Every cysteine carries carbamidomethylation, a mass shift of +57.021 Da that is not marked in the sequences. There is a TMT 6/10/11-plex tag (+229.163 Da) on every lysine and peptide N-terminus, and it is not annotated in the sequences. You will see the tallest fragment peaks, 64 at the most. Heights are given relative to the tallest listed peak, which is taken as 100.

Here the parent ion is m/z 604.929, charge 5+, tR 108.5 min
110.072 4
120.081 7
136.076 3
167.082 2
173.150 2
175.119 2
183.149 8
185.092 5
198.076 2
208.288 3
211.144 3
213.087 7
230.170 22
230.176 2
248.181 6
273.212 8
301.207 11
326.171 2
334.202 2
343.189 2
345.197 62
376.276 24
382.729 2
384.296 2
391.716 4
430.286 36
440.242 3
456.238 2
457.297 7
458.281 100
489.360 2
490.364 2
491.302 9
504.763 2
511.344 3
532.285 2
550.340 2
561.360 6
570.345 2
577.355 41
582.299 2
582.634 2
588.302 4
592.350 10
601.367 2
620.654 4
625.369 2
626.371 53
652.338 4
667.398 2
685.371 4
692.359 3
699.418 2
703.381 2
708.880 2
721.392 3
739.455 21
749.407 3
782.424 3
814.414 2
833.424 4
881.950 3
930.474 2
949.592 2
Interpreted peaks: 376.276 (y1); 491.302 (y2); 592.350 (y3); 721.392 (y4); 833.424 (y10++); 881.950 (y11++); 588.302 (y11+++); 930.474 (y12++); 620.654 (y12+++); 301.207 (b1); 511.344 (b3); 626.371 (b4); 739.455 (b5); 949.592 (b7); 703.381 (y4-H2O); 273.212 (a1); 326.171 (internal PLD); 570.345 (internal PKD); 667.398 (internal PPKD); 685.371 (internal PKDD); 782.424 (internal PPKDD); 814.414 (internal PKDDE); 230.170 (whole tag)
Suggested sequence: APLDIPIPDPPPKDDEMETDK
Conf.: 99%
PTMs: only the fixed ones | Calculated mass: 3019.6032 Da | Bond coverage: 12 of 20 | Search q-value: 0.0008 | Protein: Proteasome activator complex subunit 2 (PSME2, Q9UL46) | Residues: 62-82 | Protein's organism: Homo sapiens | Measured neutral mass: 3019.609 Da | Stretches of unproven order: P2-L3, P6-I7, P8-D9, P12-M17

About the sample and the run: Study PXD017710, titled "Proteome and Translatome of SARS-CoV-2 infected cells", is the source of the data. Species: Homo sapiens. Sample conditions: run type: fraction series; material: cells; fraction: 4. Peptides were generated by digestion with trypsin. Precursors were fragmented using HCD; instrument: Q Exactive HF.